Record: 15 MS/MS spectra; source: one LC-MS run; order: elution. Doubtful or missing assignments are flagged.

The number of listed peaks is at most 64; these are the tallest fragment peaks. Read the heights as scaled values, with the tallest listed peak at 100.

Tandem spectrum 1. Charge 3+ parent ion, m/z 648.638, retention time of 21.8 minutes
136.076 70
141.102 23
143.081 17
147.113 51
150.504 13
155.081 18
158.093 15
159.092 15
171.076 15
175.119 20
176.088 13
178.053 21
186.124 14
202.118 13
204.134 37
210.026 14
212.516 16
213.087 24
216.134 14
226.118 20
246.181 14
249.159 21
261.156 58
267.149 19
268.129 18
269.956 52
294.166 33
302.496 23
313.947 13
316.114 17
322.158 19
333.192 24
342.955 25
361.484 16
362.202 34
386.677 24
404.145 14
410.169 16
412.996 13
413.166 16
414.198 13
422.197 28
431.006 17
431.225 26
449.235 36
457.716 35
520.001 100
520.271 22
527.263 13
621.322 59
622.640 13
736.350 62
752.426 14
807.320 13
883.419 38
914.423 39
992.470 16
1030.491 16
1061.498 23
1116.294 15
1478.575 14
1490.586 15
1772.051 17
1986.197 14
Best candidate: unknown

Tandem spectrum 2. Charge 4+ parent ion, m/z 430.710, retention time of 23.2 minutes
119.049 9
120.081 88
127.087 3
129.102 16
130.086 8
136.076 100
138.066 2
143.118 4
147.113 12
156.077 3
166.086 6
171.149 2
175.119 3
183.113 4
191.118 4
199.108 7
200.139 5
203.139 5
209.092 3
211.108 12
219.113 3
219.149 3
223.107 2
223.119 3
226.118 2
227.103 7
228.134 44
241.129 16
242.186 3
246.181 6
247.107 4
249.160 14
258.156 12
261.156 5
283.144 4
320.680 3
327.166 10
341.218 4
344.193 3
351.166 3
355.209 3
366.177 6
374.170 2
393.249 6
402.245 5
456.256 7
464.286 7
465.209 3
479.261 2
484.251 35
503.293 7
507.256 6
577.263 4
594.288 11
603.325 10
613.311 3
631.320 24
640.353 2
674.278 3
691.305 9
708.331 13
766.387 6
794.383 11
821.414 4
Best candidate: no peptide assigned

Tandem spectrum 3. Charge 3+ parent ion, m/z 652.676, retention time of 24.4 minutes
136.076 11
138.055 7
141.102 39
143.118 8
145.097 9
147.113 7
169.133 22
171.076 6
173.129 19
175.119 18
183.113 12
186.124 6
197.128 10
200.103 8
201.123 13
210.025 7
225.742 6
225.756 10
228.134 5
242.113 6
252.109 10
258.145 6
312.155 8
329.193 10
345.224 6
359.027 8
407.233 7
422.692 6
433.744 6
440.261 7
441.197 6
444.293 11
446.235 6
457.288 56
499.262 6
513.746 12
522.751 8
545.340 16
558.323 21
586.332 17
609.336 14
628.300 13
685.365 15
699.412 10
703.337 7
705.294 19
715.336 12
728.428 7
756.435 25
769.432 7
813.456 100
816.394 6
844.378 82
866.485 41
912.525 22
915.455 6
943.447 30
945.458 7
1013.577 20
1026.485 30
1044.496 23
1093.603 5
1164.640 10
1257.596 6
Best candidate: [Carbamidomethyl]-VRGEESEVTVGGLEPGRK
Est. probability: 60%
Lower-ranked matches: VRGE[Carbamidomethyl]ESEVTVGGLEPGRK 5%; something unlisted 35%
Too few site-determining ions to place the modification firmly.
Fragment ions under the best match:
- 147.113: y1
- 173.129: int. VT-CO
- 183.113: int. VT-H2O
- 201.123: int. VT
- 228.134: int. GGL
- 258.145: int. TVG
- 407.233: y8²⁺
- 422.692: b7²⁺
- 440.261: y4-NH3
- 457.288: y4
- 499.262: b4
- 513.746: b9-H2O²⁺
- 522.751: b9²⁺
- 586.332: y5
- 628.300: b5
- 699.412: y6
- 715.336: b6
- 756.435: y7
- 813.456: y8
- 844.378: b7
- 912.525: y9
- 915.455: a8
- 943.447: b8
- 1013.577: y10
- 1026.485: b9-H2O
- 1044.496: b9
- 1257.596: b12

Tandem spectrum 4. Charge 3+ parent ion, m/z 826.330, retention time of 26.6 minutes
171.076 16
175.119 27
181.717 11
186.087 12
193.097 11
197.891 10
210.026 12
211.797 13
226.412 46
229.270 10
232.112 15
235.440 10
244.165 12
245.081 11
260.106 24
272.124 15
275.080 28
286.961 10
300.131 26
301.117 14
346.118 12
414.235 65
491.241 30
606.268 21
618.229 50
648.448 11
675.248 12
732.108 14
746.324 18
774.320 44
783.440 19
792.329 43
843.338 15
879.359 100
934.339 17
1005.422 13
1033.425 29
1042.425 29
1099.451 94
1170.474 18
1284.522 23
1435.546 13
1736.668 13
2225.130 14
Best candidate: GRC[Carbamidomethyl]EN[Deamidated]GVC[Carbamidomethyl]VC[Carbamidomethyl]NAGYSGEDC[Carbamidomethyl]GVR
Est. probability: 95%
Lower-ranked matches: -
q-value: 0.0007
Stretches of unproven order: G1-N5, G16-E17, C19-V21
Fragment ions:
- 175.119: y1
- 186.087: int. NA
- 232.112: int. VC[Carbamidomethyl]-CO
- 260.106: int. VC[Carbamidomethyl]
- 272.124: int. N[Deamidated]GV
- 275.080: int. C[Carbamidomethyl]N
- 346.118: int. C[Carbamidomethyl]NA
- 491.241: y4
- 606.268: y5
- 618.229: b5
- 675.248: b6
- 746.324: a7
- 774.320: b7
- 792.329: y7
- 843.338: b15²⁺
- 879.359: y8
- 934.339: b8
- 1005.422: a9
- 1033.425: b9
- 1042.425: y9
- 1099.451: y10
- 1170.474: y11
- 1284.522: y12
- 1435.546: b13

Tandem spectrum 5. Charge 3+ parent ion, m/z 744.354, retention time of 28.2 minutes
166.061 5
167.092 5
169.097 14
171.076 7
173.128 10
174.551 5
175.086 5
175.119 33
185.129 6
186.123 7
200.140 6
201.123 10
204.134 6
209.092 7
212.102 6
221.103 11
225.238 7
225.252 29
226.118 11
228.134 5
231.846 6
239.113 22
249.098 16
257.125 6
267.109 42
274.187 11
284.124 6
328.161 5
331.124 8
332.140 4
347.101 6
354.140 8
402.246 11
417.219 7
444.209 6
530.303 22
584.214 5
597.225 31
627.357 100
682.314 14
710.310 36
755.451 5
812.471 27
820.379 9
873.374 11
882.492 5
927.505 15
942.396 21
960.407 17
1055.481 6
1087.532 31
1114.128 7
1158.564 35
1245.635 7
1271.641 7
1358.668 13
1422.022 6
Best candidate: HESENLYSIAC[Carbamidomethyl]DK[Carbamidomethyl]PQQVR
Est. probability: 60%
Lower-ranked matches: HESENLYSIAC[Carbamidomethyl]D[Carbamidomethyl]KPQQVR 15%; something unlisted 25%
Too few site-determining ions to place the modification firmly.
Fragment ions under the best match:
- 173.128: int. SI-CO
- 175.119: y1
- 185.129: int. IA
- 200.140: int. NL-CO
- 201.123: int. SI
- 226.118: int. PQ
- 228.134: int. NL
- 239.113: a2
- 249.098: b2-H2O
- 257.125: int. QQ
- 267.109: b2
- 274.187: y2
- 331.124: int. SEN
- 347.101: int. AC[Carbamidomethyl]D
- 354.140: b3
- 402.246: y3
- 444.209: int. SENL
- 530.303: y4
- 597.225: b5
- 627.357: y5
- 682.314: a6
- 710.310: b6
- 812.471: y6
- 873.374: b7
- 927.505: y7
- 942.396: b8-H2O
- 960.407: b8
- 1055.481: b9-H2O
- 1087.532: y8
- 1158.564: y9
- 1271.641: y10

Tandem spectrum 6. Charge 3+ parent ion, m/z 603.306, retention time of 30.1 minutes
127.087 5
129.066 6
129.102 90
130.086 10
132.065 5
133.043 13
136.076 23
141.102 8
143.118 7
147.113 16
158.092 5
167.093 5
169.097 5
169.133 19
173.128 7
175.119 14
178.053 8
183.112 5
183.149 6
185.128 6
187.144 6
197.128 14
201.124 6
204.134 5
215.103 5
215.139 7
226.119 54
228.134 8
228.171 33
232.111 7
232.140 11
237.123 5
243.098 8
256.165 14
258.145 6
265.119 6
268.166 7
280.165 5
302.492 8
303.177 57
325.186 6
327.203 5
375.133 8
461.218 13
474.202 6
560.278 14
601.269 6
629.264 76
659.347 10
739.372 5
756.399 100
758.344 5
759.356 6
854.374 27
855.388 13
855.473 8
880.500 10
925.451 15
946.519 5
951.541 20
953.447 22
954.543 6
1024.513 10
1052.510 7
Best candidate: [Carbamidomethyl]-DRDGQPQVVPVAADQR
Est. probability: 40%
Lower-ranked matches: DRD[Carbamidomethyl]GQPQVVPVAADQR 10%; D[Carbamidomethyl]RDGQPQVVPVAADQR 10%; something unlisted 40%
Too few site-determining ions to place the modification firmly.
Fragment ions under the best match:
- 158.092: y1-NH3
- 175.119: y1
- 268.166: int. PVA
- 303.177: y2
- 325.186: int. PQV
- 327.203: int. QVV
- 560.278: y5
- 601.269: a5
- 629.264: b5
- 659.347: y6
- 739.372: y7-NH3
- 756.399: y7
- 854.374: b7
- 855.473: y8
- 925.451: a8
- 953.447: b8
- 954.543: y9
- 1024.513: a9
- 1052.510: b9

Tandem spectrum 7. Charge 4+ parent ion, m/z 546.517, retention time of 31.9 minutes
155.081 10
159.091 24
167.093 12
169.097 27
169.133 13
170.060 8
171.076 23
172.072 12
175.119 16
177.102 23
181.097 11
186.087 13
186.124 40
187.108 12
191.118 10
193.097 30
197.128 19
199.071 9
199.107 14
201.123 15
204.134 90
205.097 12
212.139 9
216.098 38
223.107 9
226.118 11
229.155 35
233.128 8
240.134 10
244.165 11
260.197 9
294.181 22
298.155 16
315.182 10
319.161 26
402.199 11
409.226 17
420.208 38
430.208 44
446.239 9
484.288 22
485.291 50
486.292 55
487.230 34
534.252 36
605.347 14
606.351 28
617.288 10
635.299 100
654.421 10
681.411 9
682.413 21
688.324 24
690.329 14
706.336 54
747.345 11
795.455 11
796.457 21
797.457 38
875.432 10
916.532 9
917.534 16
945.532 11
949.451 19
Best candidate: [Carbamidomethyl]-KWDPYKQGFGNVATNTDGK
Est. probability: 35%
Lower-ranked matches: KWDPYK[Carbamidomethyl]QGFGNVATNTDGK 15%; K[Carbamidomethyl]WDPYKQGFGNVATNTDGK 5%; KWD[Carbamidomethyl]PYKQGFGNVATNTDGK 5%; something unlisted 40%
Too few site-determining ions to place the modification firmly.
Fragment ions under the best match:
- 159.091: immonium W
- 186.124: b1
- 187.108: y2-NH3
- 204.134: y2
- 319.161: y3
- 402.199: y4-H2O
- 420.208: y4
- 487.230: b3
- 534.252: y5
- 617.288: y6-H2O
- 635.299: y6
- 688.324: y7-H2O
- 706.336: y7
- 747.345: b5
- 875.432: b6

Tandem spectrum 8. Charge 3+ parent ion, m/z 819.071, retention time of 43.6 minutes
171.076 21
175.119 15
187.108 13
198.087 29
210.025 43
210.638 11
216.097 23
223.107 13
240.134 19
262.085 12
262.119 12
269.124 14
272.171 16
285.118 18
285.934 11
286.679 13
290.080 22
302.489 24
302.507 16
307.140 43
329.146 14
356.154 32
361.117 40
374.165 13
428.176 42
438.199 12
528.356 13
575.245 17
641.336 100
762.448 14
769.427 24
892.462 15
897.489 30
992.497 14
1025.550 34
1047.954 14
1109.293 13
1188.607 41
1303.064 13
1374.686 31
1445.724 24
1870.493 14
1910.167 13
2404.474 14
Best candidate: ASQSVSSSYLAWYQQKP[Oxidation]GQAPR
Est. probability: 35%
Lower-ranked matches: something unlisted 65%
Fragment ions:
- 175.119: y1
- 269.124: b3-H2O
- 272.171: y2
- 356.154: b4-H2O
- 374.165: b4
- 641.336: y6
- 769.427: y7
- 897.489: y8
- 1025.550: y9
- 1188.607: y10
- 1374.686: y11
- 1445.724: y12

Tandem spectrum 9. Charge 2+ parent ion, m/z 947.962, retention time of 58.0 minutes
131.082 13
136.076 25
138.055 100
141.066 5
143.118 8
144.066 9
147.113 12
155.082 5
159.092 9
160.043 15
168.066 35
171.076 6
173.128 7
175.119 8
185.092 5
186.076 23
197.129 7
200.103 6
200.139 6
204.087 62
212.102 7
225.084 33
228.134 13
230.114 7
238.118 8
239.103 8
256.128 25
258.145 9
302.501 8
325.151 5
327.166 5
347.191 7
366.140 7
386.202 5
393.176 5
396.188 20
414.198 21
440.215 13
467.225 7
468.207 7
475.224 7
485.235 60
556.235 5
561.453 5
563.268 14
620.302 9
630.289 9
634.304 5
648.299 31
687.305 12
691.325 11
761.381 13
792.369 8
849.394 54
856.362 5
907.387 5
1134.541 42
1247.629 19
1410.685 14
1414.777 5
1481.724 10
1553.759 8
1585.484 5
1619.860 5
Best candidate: [Carbamidomethyl]-TPSAAYLWVGTGASEAEK
Est. probability: 60%
Lower-ranked matches: something unlisted 40%
Fragment ions:
- 131.082: a1
- 136.076: immonium Y
- 147.113: y1
- 159.092: immonium W
- 185.092: int. PS
- 212.102: int. SAA-H2O
- 228.134: a2
- 230.114: int. SAA
- 238.118: b2-H2O
- 256.128: b2
- 258.145: y2-H2O
- 325.151: b3-H2O
- 327.166: int. PSAA
- 347.191: y3
- 386.202: a4
- 393.176: int. SAAY
- 396.188: b4-H2O
- 414.198: b4
- 467.225: b5-H2O
- 485.235: b5
- 563.268: y5
- 620.302: a6
- 630.289: b6-H2O
- 634.304: y6
- 648.299: b6
- 691.325: y7
- 761.381: b7
- 792.369: y8
- 849.394: y9
- 1134.541: y11
- 1247.629: y12
- 1410.685: y13
- 1481.724: y14

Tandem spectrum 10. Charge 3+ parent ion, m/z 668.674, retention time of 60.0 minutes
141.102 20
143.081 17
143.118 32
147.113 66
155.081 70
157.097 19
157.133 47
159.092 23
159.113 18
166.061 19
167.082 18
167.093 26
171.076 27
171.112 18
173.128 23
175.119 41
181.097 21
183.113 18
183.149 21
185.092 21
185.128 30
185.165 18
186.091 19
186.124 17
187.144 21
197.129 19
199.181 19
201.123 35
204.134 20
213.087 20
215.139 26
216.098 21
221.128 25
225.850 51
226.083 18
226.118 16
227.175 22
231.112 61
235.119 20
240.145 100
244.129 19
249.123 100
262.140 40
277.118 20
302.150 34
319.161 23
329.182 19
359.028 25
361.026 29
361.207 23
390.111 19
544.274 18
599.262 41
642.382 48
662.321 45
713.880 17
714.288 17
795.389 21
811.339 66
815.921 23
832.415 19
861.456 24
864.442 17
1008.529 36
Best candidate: EFPGFLENQK[Carbamidomethyl]DPLAVDK
Est. probability: 20%
Lower-ranked matches: EFPGFLENQKD[Carbamidomethyl]PLAVDK 10%; EFPGFLE[Carbamidomethyl]NQKDPLAVDK 10%; something unlisted 60%
Too few site-determining ions to place the modification firmly.
Fragment ions under the best match:
- 147.113: y1
- 244.129: y2-H2O
- 249.123: a2
- 262.140: y2
- 277.118: b2
- 361.207: y3
- 642.382: y6
- 713.880: y12²⁺
- 815.921: y14²⁺

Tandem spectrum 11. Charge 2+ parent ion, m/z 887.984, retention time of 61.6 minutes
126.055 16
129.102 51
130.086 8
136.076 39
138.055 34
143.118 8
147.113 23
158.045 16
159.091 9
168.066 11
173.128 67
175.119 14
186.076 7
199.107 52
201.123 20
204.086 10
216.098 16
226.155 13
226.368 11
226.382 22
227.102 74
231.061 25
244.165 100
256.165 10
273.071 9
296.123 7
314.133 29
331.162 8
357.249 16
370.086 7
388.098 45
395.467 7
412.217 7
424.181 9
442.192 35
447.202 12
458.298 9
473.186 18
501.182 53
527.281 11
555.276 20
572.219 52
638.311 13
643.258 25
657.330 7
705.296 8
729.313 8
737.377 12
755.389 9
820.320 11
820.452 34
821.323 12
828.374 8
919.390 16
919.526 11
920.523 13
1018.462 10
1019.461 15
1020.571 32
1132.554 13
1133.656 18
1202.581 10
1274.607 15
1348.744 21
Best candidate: TVPESQLTVSQFTLPK
Est. probability: 99%
Lower-ranked matches: -
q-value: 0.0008
Cleavage: one end was not made by the enzyme
Stretches of unproven order: T1-V2, P3-E4, S5-Q6, S10-F12
Fragment ions:
- 129.102: y1-H2O
- 130.086: y1-NH3
- 147.113: y1
- 173.128: a2
- 201.123: b2
- 226.155: y2-H2O
- 244.165: y2
- 296.123: int. PES-H2O
- 314.133: int. PES
- 357.249: y3
- 442.192: int. PESQ
- 458.298: y4
- 555.276: int. PESQL
- 737.377: b7-H2O
- 755.389: b7
- 820.452: y7
- 919.526: y8
- 1020.571: y9
- 1133.656: y10
- 1348.744: y12

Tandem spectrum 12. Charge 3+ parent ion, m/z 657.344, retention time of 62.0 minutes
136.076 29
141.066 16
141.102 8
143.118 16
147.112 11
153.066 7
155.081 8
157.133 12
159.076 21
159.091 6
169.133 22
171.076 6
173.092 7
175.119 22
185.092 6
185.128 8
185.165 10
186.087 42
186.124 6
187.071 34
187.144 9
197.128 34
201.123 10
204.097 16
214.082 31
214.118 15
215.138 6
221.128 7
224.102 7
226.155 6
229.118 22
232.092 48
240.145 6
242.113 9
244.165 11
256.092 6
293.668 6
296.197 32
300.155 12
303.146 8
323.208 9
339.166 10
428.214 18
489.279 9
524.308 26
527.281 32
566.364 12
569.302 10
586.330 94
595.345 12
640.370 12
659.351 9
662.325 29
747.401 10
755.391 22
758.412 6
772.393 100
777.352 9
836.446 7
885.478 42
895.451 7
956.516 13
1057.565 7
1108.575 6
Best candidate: [Carbamidomethyl]-SSPVVIDASTAIDAPSNLR
Est. probability: 70%
Lower-ranked matches: something unlisted 30%
Fragment ions:
- 141.066: int. AS-H2O
- 155.081: int. TA-H2O
- 157.133: int. AI-CO
- 159.076: int. AS
- 169.133: int. PV-CO
- 173.092: int. TA
- 175.119: y1
- 185.092: int. SP
- 185.128: int. AI
- 187.071: int. DA
- 197.128: int. PV
- 201.123: int. ID-CO
- 204.097: a2
- 214.082: b2-H2O
- 229.118: int. ID
- 232.092: b2
- 293.668: y5²⁺
- 296.197: int. PVV
- 300.155: int. IDA
- 428.214: b4
- 489.279: y4
- 524.308: int. PVVID
- 527.281: b5
- 569.302: y5-NH3
- 586.330: y5
- 595.345: int. PVVIDA
- 640.370: b6
- 755.391: b7
- 772.393: y7
- 885.478: y8
- 895.451: b9-H2O
- 956.516: y9
- 1057.565: y10

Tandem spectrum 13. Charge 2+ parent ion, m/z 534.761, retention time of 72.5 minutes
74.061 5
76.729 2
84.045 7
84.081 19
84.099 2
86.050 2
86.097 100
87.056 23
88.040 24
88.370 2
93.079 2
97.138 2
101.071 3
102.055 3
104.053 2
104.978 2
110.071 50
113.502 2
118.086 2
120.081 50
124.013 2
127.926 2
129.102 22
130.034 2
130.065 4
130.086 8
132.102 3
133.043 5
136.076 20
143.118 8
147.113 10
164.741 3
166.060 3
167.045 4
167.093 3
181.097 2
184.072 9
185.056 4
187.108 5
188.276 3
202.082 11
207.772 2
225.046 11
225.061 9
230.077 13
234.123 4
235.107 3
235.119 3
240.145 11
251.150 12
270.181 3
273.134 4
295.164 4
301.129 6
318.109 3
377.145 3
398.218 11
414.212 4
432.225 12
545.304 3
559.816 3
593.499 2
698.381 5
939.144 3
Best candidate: NDFFLHYI
Est. probability: 75%
Lower-ranked matches: something unlisted 25%
Fragment ions:
- 86.097: immonium L/I
- 87.056: a1
- 88.040: immonium D
- 110.071: immonium H
- 120.081: immonium F
- 132.102: y1
- 136.076: immonium Y
- 202.082: a2
- 230.077: b2
- 251.150: int. LH
- 273.134: int. HY-CO
- 295.164: y2
- 301.129: int. HY
- 377.145: b3
- 398.218: int. FLH
- 414.212: y3-H2O
- 432.225: y3
- 545.304: y4

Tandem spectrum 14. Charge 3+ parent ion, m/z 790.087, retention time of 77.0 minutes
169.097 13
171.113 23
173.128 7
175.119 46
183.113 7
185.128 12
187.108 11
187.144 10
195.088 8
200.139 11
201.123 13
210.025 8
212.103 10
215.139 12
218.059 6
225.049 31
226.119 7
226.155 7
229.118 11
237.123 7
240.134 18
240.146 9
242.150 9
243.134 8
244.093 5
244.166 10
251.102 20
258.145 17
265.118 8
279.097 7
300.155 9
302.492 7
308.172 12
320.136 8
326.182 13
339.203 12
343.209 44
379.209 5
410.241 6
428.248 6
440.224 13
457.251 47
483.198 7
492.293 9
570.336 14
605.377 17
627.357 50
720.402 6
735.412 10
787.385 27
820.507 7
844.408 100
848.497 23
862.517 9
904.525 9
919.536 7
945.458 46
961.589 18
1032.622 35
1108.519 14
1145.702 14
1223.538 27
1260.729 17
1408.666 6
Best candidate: GLSVALGHLLAIDYTGC[Carbamidomethyl]GINPAR
Est. probability: 99%
Lower-ranked matches: -
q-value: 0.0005
Cleavage: one end was not made by the enzyme
Stretches of unproven order: G1-L2, V4-A5, L6-H8, P21-A22
Fragment ions:
- 169.097: int. PA
- 171.113: b2
- 173.128: int. LS-CO
- 175.119: y1
- 183.113: int. LS-H2O
- 185.128: int. AL
- 187.108: int. SV
- 195.088: int. GH
- 201.123: int. LS
- 212.103: int. NP
- 218.059: int. GC[Carbamidomethyl]
- 229.118: int. ID
- 237.123: int. YT-CO
- 240.134: b3-H2O
- 242.150: int. ALG
- 251.102: int. DY-CO
- 258.145: b3
- 265.118: int. YT
- 279.097: int. DY
- 300.155: int. AID
- 308.172: int. LGH
- 326.182: y3-NH3
- 339.203: b4-H2O
- 343.209: y3
- 379.209: int. ALGH
- 410.241: b5-H2O
- 428.248: b5
- 440.224: y4-NH3
- 457.251: y4
- 570.336: y5
- 627.357: y6
- 735.412: b8
- 787.385: y7
- 820.507: a9
- 844.408: y8
- 848.497: b9
- 945.458: y9
- 961.589: b10
- 1032.622: b11
- 1108.519: y10
- 1145.702: b12
- 1223.538: y11
- 1260.729: b13

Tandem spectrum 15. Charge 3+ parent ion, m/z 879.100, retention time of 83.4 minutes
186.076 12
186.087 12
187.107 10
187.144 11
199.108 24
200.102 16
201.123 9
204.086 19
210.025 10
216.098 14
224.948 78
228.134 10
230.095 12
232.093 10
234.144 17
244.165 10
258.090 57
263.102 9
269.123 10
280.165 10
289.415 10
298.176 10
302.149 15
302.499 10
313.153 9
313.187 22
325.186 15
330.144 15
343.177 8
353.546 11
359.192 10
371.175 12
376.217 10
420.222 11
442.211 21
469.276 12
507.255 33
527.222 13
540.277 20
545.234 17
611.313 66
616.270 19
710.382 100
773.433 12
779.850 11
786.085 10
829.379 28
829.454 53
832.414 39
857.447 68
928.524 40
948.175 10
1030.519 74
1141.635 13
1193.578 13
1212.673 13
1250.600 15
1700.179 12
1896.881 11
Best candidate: [Carbamidomethyl]-VPAGSAAVFPC[Carbamidomethyl]IASGYPTPDISWSK
Est. probability: 75%
Lower-ranked matches: something unlisted 25%
Fragment ions:
- 216.098: int. AGS
- 234.144: y2
- 313.153: int. PAGS
- 325.186: b3
- 371.175: int. PC[Carbamidomethyl]I
- 420.222: y3
- 442.211: int. PC[Carbamidomethyl]IA
- 507.255: y4
- 540.277: b6
- 611.313: b7
- 710.382: b8
- 829.454: a9
- 832.414: y7
- 857.447: b9
- 1030.519: y9
- 1193.578: y10
- 1250.600: y11

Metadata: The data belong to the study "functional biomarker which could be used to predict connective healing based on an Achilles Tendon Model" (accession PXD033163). This sample is of Homo sapiens origin. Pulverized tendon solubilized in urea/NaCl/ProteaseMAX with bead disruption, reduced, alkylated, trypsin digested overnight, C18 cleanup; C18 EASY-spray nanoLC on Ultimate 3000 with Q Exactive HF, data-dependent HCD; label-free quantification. The sample: material: Achilles tendon biopsy; clinical group: acute Achilles tendon rupture; method: C18 nanoLC, Q Exactive HF, data-dependent HCD. Enzymatic digestion was performed using trypsin. Ion dissociation was performed by HCD.